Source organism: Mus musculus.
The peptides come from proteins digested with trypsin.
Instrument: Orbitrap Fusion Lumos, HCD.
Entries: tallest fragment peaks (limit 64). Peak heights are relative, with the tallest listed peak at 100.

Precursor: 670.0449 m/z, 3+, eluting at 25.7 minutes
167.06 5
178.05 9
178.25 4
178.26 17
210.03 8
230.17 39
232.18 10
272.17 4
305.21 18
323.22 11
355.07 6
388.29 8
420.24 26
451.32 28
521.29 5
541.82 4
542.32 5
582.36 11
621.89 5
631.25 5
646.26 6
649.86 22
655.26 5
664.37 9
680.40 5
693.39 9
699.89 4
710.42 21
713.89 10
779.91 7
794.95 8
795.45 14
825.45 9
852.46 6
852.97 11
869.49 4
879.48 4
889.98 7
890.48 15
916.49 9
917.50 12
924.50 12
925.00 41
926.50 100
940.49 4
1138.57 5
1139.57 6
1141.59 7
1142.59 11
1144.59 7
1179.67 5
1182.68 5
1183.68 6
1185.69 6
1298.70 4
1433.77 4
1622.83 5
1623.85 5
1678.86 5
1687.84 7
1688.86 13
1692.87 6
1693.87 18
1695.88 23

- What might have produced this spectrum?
  1) [TMTpro]-DTEK[TMTpro]TDQMK[TMTpro]: 0.99

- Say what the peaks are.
  305.21 intact tag; 420.24 b1; 451.32 y1; 521.29 b2; 541.82 b4^2; 542.32 b4^2 isotope; 582.36 y2; 649.86 b6^2; 664.37 precursor-NH3^3; 693.39 y3-NH3; 710.42 y3; 713.89 b7^2; 794.95 y8^2; 795.45 y8^2 isotope; 825.45 y4; 926.50 y5; 1183.68 b5; 1298.70 b6